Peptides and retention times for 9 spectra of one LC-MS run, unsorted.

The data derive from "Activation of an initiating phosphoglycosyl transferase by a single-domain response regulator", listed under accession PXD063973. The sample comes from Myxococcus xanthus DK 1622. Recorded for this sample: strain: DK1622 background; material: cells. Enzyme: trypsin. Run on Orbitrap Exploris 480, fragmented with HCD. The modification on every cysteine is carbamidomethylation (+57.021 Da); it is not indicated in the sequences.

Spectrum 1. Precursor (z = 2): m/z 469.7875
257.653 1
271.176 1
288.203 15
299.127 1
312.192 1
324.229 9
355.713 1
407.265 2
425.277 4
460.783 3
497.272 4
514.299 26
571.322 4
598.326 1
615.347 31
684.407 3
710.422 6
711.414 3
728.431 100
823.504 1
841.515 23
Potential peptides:
* PILTPELR | confident
Peak assignments:
ion	m/z
y4^2	257.653
y2-NH3	271.176
y2	288.203
internal-LTP	312.192
b3	324.229
y6-H2O^2	355.713
b4-H2O	407.265
b4	425.277
precursor-H2O^2	460.783
y4-NH3	497.272
y4	514.299
y5-NH3	598.326
y5	615.347
y6-H2O	710.422
y6	728.431
y7-H2O	823.504
y7	841.515
Eluted at 28.2 min

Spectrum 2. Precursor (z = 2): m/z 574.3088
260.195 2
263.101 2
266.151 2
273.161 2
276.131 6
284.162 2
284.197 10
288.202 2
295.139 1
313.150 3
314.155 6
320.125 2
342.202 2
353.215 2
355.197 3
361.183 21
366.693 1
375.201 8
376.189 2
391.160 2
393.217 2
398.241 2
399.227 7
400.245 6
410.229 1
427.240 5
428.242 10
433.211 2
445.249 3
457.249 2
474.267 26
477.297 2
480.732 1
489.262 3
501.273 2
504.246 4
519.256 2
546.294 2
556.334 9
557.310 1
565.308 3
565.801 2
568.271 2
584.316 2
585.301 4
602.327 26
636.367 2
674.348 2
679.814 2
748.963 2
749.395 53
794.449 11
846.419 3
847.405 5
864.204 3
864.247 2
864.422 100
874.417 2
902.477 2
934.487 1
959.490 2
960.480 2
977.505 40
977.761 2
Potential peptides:
* GLLDFQLN(deam)AR | fairly confident
Peak assignments:
ion	m/z
internal-DF	263.101
b3	284.197
internal-LLD	342.202
y3	361.183
y6^2	375.201
internal-LDF	376.189
internal-DFQ	391.160
b4	399.227
y4	474.267
y8^2	489.262
internal-LDFQ	504.246
b5	546.294
precursor-H2O^2	565.308
precursor-NH3^2	565.801
y5-NH3	585.301
y5	602.327
b6	674.348
y6	749.395
y7-H2O	846.419
y7	864.422
y8-H2O	959.490
y8-NH3	960.480
y8	977.505
Eluted at 32.0 min

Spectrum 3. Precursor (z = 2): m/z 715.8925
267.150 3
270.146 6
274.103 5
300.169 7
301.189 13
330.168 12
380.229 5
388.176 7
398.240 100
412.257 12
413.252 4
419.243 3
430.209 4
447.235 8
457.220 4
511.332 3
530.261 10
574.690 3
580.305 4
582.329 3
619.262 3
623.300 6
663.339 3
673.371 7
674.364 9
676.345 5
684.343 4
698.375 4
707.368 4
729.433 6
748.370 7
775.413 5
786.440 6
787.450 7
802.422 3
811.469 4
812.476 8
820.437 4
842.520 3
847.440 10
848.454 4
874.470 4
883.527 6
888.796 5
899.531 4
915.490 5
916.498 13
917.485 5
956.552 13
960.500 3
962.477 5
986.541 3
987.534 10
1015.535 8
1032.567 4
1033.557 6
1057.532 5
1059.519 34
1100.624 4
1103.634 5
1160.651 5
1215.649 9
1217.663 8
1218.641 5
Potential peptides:
* GGVGGFGGLFALPPGK | confident
Peak assignments:
ion	m/z
y3	301.189
y4-H2O	380.229
y4	398.240
y8-NH3^2	413.252
b6-H2O	457.220
y5	511.332
b9-H2O	684.343
precursor-NH3^2	707.368
y7	729.433
y8	842.520
y9	899.531
y10	956.552
b12-H2O	1015.535
b12	1033.557
y11	1103.634
y12	1160.651
y13	1217.663
Eluted at 34.8 min

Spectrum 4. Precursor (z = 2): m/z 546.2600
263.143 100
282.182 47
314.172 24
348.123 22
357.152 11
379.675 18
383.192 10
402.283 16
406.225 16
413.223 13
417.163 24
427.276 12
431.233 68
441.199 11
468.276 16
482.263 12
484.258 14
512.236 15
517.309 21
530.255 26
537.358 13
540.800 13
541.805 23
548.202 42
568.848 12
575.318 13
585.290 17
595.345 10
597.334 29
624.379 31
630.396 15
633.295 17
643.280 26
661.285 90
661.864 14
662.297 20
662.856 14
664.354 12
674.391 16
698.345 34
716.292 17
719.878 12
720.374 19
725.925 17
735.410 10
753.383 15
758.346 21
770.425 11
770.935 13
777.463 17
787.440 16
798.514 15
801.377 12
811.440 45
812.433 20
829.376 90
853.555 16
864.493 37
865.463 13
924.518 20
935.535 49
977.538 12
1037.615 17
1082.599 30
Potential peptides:
* IAESEMPALM | confident
Peak assignments:
ion	m/z
y2	263.143
internal-PAL	282.182
b3	314.172
internal-SEM	348.123
b4-H2O	383.192
y4-H2O	413.223
internal-AESE	417.163
y4	431.233
b5-H2O	512.236
a6	633.295
b6-H2O	643.280
b6	661.285
b7	758.346
a8	801.377
b8	829.376
Eluted at 30.5 min

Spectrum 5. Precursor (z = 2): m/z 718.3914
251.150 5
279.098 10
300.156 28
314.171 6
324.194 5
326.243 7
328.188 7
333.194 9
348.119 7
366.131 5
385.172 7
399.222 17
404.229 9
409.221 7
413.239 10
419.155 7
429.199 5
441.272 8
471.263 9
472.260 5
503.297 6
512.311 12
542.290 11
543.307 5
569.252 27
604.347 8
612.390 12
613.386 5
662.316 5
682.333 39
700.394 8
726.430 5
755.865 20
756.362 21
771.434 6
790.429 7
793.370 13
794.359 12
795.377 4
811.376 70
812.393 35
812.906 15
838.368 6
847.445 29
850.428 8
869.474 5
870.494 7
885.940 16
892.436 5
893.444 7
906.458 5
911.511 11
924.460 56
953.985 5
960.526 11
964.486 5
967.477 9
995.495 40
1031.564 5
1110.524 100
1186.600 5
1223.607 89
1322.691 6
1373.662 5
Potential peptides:
* LVIDALELCYAR | fairly confident
Peak assignments:
ion	m/z
internal-IDA	300.156
internal-ALE	314.171
b3	326.243
internal-VID	328.188
internal-VIDA	399.222
y3	409.221
internal-IDAL	413.239
internal-DALE	429.199
b4	441.272
b5	512.311
y4	569.252
y5	682.333
y6-H2O	793.370
y6-NH3	794.359
y6	811.376
y7-H2O	906.458
y7	924.460
y8	995.495
y9	1110.524
y10	1223.607
y11	1322.691
Eluted at 33.0 min

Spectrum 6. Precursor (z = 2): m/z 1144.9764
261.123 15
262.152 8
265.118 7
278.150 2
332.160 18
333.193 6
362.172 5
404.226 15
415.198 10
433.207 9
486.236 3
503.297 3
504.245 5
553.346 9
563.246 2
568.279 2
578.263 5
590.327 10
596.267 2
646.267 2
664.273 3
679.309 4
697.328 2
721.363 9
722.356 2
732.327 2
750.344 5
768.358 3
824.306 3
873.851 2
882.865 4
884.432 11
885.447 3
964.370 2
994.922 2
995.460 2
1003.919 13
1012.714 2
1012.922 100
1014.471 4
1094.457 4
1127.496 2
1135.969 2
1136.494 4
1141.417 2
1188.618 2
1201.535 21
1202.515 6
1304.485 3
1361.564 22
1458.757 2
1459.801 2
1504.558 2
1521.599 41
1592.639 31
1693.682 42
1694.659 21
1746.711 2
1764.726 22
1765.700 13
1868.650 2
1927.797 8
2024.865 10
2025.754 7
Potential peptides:
* TYPYATACCGMEYMSVAASR | confident
Peak assignments:
ion	m/z
internal-YP	261.123
y2	262.152
b2	265.118
internal-PYA	332.160
y3	333.193
b3	362.172
y4	404.226
internal-PYAT	433.207
y5	503.297
internal-PYATA	504.245
a5	568.279
b5-H2O	578.263
y6	590.327
b5	596.267
b6-H2O	679.309
b6	697.328
y7	721.363
b7-H2O	750.344
b7	768.358
y16-H2O^2	873.851
y16^2	882.865
y8	884.432
y9-H2O	995.460
y18-H2O^2	1003.919
y18^2	1012.922
y19^2	1094.457
y10-NH3	1127.496
precursor-H2O^2	1135.969
y11	1201.535
y12	1361.564
y13-NH3	1504.558
y13	1521.599
y14	1592.639
y15	1693.682
y16-H2O	1746.711
y16	1764.726
y17	1927.797
Eluted at 27.9 min

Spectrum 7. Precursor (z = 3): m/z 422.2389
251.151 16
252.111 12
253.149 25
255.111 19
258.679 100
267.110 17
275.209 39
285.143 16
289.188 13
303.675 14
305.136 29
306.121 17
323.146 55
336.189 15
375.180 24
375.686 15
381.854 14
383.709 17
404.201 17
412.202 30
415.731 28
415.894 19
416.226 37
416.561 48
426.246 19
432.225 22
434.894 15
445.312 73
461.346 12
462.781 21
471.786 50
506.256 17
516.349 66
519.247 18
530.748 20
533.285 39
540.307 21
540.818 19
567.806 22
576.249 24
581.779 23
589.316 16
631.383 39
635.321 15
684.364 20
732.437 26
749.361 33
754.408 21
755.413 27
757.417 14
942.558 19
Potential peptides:
* ANHPLTDAGIKK | confident
Peak assignments:
ion	m/z
internal-NH	252.111
y5^2	258.679
y2	275.209
b3-H2O	305.136
b3-NH3	306.121
b3	323.146
b7^2	375.180
precursor-NH3^3	416.561
y4	445.312
y9-H2O^2	462.781
y9^2	471.786
y5	516.349
b5	533.285
y10^2	540.307
y6	631.383
y7	732.437
b7	749.361
y9	942.558
Eluted at 8.7 min

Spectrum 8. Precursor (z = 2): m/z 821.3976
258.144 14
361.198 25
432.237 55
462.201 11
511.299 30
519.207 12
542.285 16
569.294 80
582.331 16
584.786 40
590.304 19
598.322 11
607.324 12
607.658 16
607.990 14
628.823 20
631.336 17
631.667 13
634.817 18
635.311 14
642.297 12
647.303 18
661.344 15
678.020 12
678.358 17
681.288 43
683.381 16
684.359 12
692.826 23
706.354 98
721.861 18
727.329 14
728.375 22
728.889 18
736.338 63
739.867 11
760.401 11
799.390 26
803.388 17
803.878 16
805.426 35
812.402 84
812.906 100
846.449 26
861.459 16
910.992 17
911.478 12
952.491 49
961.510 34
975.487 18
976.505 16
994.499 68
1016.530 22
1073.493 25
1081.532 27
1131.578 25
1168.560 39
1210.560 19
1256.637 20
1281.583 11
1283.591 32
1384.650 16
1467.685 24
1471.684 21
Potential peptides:
* GLSTDSEFVHHAWR | fairly confident
Peak assignments:
ion	m/z
b3	258.144
y2	361.198
y3	432.237
y4	569.294
y9^2	584.786
y10^2	642.297
y11^2	692.826
y5	706.354
y12-H2O^2	727.329
y12^2	736.338
y6	805.426
y7	952.491
b10	1073.493
y8	1081.532
y9	1168.560
b11	1210.560
b12	1281.583
y10	1283.591
y11	1384.650
b13	1467.685
y12	1471.684
Eluted at 27.0 min

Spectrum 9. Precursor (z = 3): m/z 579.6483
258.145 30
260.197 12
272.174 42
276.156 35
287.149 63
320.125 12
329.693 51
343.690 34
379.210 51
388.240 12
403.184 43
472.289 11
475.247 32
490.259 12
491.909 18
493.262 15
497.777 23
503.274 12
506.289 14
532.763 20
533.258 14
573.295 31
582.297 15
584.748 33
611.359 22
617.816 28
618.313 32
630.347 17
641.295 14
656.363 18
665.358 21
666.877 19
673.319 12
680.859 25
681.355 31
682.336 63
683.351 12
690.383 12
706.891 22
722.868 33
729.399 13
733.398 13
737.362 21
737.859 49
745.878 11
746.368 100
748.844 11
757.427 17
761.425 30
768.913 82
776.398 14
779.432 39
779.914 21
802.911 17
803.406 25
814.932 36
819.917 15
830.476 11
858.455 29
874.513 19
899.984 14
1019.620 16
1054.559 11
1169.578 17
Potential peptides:
* TVADEPLHLAAFPLSR | confident
Peak assignments:
ion	m/z
y4	472.289
y9-NH3^2	497.777
y9^2	506.289
y11^2	611.359
y12-H2O^2	666.877
y6	690.383
b14-H2O^2	729.399
y13^2	733.398
y7	761.425
y14^2	768.913
y8	874.513
Eluted at 30.6 min